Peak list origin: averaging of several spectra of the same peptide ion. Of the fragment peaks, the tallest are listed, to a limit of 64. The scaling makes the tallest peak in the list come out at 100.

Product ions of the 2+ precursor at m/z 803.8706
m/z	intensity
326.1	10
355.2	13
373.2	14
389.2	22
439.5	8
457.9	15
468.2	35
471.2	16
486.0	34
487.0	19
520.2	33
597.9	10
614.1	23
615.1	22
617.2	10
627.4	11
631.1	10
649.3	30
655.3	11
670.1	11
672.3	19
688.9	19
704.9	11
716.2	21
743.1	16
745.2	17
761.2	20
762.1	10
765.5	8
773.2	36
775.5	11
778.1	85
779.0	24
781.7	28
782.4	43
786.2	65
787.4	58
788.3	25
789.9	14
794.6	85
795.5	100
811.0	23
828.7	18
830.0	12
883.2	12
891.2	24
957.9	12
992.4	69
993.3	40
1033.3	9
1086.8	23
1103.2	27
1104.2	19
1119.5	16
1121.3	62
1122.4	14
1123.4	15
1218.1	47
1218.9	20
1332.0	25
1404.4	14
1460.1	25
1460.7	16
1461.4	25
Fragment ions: 389.2 y3 +LEK, 520.2 y4 +M, 649.3 y5 +E, 778.1 y6 +E, 891.2 y7 +L, 992.4 y8 +T, 1121.3 y9 +E, 486.0 b4, 716.2 b6 +ET, 1218.1 b10, 631.1 y5-H2O, 761.2 y6-NH3, 468.2 b4-H2O, 457.9 a4, 794.6 parent-H2O++, 795.5 parent-NH3++, 762.1 y6-NH3 13C, 779.0 y6 13C, 993.3 y8 13C, 1122.4 y9 13C, 1218.9 b10 13C
Peptide call: E(pyro)C(cam)TLETLEEMLEK, probability 0.99
Modified residues: cyclisation to pyroglutamate on E1 and carbamidomethylation on C2; Molecular formula: C67H111N15O26S2; Monoisotopic mass: 1605.7266 Da; Protein's organism: Escherichia coli

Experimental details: The sample analysed here came from Escherichia coli. The spectra were recorded with CID fragmentation. Fragment m/z values are accurate only to about 0.5.